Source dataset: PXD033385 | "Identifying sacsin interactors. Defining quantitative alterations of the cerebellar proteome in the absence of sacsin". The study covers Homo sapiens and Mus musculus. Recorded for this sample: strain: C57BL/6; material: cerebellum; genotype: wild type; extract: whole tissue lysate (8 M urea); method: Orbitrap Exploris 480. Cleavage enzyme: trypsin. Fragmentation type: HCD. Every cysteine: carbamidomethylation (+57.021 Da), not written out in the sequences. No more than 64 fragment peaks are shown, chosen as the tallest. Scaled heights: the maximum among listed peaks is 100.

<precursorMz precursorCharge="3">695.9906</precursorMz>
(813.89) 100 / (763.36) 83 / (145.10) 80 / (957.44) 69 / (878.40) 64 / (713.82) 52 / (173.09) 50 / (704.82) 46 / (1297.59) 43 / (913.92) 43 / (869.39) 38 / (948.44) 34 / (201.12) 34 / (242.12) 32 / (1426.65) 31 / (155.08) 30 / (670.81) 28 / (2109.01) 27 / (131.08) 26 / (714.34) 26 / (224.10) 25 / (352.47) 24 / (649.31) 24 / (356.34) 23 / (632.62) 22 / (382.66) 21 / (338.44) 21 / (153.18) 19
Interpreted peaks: y15^2 = 813.89 | y14^2 = 763.36 | a2 = 145.10 | y18^2 = 957.44 | y16^2 = 878.40 | y13^2 = 713.82 | b2 = 173.09 | y13-H2O^2 = 704.82 | y12 = 1297.59 | y17^2 = 913.92 | y16-H2O^2 = 869.39 | y18-H2O^2 = 948.44 | internal TV = 201.12 | b3-H2O = 242.12 | y13 = 1426.65 | b2-H2O = 155.08 | y12^2 = 649.31
Interpretation: ATSAETVESENHEALSGPEK - good
Modified residues: none
Elemental formula: C85H136N24O37
Explained intensity: 77%
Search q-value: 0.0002
Protein match: Ubiquitin carboxyl-terminal hydrolase MINDY-1 (Mindy1, Q76LS9)
Neutral mass: 2084.950 Da
Order taken from the database: A1-T2, S9-K20